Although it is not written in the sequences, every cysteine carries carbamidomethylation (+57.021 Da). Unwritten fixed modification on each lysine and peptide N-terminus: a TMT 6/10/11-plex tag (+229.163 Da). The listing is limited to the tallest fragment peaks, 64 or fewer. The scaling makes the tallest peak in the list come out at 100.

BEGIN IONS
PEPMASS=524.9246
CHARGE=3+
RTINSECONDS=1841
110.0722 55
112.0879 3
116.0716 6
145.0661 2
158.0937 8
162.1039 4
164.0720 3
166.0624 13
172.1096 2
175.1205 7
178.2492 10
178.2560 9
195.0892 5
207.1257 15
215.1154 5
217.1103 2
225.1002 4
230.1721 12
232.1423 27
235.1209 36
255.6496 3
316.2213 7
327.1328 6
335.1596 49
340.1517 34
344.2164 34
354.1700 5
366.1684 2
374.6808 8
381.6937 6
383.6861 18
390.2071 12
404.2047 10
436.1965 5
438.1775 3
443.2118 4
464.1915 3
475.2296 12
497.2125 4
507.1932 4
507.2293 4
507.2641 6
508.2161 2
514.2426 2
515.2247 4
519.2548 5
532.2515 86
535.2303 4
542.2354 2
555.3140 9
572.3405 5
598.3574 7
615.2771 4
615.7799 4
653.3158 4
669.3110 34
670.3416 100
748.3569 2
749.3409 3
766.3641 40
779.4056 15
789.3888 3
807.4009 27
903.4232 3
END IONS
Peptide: NPNDHPHGGGEGR (confidence 99%)
Mods: only the fixed ones | Theoretical neutral mass: 1571.7392 Da | Precursor mass error: +8.1 ppm | Intensity explained: 80% | Backbone bonds with an ion: 9 of 12 | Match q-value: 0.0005 | Protein match: Large ribosomal subunit protein uL2 (rplB, B8G1W9) | Residues: 226-238 | Peptide ends: one end was not made by the enzyme | Stretches of unproven order: P2-N3, G9-E11
Assignments: b4 (670.34); y6 (532.25); imm(H) (110.07); y7²⁺ (335.16); y8 (766.36); internal-HP (235.12); b1 (344.22); y7 (669.31); b5 (807.40); y2 (232.14); y8²⁺ (383.69); internal-HP-CO (207.13); a5 (779.41); tag ion (230.17); y5 (475.23); b5²⁺ (404.20); b3 (555.31); y8-H2O²⁺ (374.68); y1-NH3 (158.09); a1 (316.22); y1 (175.12); internal-PND (327.13); internal-HG (195.09); y2-NH3 (215.12); y12²⁺+i (615.78); b4-NH3 (653.32); y9-H2O²⁺ (443.21); internal-PHGGGE (535.23); y6-NH3 (515.22); y12²⁺ (615.28); b5-H2O (789.39); internal-PNDH (464.19); y9 (903.42); y8-NH3 (749.34); imm(R-NH3) (112.09); y8-H2O (748.36); y6-H2O (514.24)

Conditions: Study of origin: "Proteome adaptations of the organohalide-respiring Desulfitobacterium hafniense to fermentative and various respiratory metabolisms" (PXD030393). The origin of the sample is Desulfitobacterium hafniense DCB-2. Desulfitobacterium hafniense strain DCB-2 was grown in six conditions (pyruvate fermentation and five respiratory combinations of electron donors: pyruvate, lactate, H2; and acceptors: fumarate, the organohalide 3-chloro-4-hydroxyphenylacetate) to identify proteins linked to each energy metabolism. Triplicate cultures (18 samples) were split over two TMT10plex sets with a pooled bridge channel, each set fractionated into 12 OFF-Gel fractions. Sample details: strain: DCB-2; material: cells; extract: OFF-Gel peptide fraction; fraction: 07. Digestion of the proteins employed trypsin. Run on Orbitrap Fusion Lumos, fragmented with HCD.